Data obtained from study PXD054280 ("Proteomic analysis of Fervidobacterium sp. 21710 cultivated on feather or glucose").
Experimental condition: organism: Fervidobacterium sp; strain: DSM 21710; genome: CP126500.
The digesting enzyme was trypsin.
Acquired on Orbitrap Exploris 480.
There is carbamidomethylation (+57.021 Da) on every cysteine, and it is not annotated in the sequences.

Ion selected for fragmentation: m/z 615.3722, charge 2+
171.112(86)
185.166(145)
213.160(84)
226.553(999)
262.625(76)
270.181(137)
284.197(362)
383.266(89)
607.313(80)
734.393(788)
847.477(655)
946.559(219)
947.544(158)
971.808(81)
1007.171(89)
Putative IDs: {"LGIVIGAGNLFR": 0.90}
PTMs: none | Formula: C57H96N16O14 | Calculated monoisotopic mass: 1228.7292 Da | Mass error: +0.5 ppm | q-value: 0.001 | Precursor neutral mass: 1228.730 Da | Residues the ladder does not order: L1-G2, G6-R12
Marked peaks: b2 = 171.112, int(IV-CO) = 185.166, int(IV) = 213.160, int(GIV) = 270.181, b3 = 284.197, b4 = 383.266, y7 = 734.393, y8 = 847.477, y9 = 946.559